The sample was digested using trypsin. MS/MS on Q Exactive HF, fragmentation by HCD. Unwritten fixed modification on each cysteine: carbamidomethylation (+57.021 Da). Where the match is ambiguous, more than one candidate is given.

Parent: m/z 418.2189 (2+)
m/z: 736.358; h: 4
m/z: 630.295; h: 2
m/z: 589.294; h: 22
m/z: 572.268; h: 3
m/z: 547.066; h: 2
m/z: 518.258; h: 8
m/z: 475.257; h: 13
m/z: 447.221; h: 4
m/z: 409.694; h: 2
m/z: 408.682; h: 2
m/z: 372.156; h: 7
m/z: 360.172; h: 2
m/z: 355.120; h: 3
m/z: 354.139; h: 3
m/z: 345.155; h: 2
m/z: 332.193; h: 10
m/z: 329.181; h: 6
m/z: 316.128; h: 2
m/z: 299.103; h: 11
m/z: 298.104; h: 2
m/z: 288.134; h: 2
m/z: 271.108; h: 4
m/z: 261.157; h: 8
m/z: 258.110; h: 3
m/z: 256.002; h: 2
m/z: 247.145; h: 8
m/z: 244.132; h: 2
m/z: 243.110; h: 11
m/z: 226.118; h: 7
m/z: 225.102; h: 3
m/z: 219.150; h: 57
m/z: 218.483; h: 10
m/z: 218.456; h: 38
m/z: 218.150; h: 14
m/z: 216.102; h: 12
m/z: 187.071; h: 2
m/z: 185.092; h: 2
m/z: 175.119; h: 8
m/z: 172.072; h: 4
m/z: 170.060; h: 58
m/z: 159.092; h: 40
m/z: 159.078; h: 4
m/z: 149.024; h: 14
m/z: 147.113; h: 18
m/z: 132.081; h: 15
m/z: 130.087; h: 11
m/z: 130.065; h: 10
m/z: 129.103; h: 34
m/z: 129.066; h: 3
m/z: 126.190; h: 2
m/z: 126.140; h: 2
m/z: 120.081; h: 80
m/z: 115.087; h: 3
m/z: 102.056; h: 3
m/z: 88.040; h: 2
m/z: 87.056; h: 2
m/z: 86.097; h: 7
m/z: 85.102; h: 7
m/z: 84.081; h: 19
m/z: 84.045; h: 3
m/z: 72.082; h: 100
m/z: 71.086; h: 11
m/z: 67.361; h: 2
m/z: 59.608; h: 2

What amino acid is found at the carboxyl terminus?
Lysine, written K.

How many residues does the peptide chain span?
Number of residues: 8.

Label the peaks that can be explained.
147.113 → y1+ +K
218.150 → y2+ +A
475.257 → y5+ +GAE
589.294 → y6+ +N
736.358 → y7+ +F
247.145 → b2+ +VF
129.103 → y1-H2O+
130.087 → y1-NH3+
329.181 → y3-H2O+
572.268 → y6-NH3+
360.172 → y7-NH3++
219.150 → a2+
129.066 → int. GA
172.072 → int. NG
243.110 → int. NGA
258.110 → int. GAE
72.082 → immonium V
84.045 → immonium E-H2O
84.081 → immonium K-NH3
87.056 → immonium N
102.056 → immonium E
120.081 → immonium F

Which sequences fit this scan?
VFNGAEAK - near certain, 98%

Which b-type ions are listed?
b2.

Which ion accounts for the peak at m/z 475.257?
That peak, m/z 475.257, is y5+: the last 5 residues (GAEAK), charge 1+.